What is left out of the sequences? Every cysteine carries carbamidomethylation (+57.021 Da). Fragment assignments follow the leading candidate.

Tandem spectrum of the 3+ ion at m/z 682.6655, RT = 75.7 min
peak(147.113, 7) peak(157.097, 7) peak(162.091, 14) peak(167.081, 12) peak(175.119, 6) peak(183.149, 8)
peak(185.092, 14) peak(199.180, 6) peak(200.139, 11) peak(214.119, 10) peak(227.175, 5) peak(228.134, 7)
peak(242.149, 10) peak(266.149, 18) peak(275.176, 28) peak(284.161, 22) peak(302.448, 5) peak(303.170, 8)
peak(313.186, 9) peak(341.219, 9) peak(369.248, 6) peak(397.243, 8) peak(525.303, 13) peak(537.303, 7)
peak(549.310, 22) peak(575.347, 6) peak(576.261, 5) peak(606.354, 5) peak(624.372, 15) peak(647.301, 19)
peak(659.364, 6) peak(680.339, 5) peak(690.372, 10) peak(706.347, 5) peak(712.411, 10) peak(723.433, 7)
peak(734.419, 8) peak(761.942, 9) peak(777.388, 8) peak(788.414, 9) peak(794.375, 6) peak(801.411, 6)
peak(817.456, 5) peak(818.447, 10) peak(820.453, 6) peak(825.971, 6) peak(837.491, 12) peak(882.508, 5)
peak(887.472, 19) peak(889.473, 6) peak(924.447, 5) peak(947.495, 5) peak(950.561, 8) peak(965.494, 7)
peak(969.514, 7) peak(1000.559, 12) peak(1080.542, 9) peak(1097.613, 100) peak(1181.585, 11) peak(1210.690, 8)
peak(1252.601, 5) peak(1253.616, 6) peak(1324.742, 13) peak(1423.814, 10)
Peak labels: [(147.113, "y1"), (575.347, "y6"), (690.372, "y7"), (818.447, "y8"), (965.494, "y9"), (1080.542, "y10"), (1181.585, "y11"), (1252.601, "y12"), (303.170, "b2"), (576.261, "b5"), (647.301, "b6"), (794.375, "b7"), (801.411, "y8-NH3"), (947.495, "y9-H2O"), (275.176, "a2"), (214.119, "internal AAA")]
Sequences that fit:
- [Delta:H(2)C(2)]-LYGSEAFATDFQDSAAAKK	fairly confident, 90%
Modifications: an acetaldehyde adduct on the N-terminus
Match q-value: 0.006
Source protein: Alpha-1-antichymotrypsin (SERPINA3, P01011)
Species: Homo sapiens
Measured neutral mass: 2044.975 Da
Order taken from the database: L1-Y2, G3-E5, S14-K18

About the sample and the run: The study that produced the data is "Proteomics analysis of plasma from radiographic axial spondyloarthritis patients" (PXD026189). Material from Homo sapiens was analysed. Sample conditions: material: depleted plasma; treatment: adalimumab; clinical group: axial spondyloarthritis, non-responder. Digest: trypsin. The instrument in this experiment was Q Exactive HF.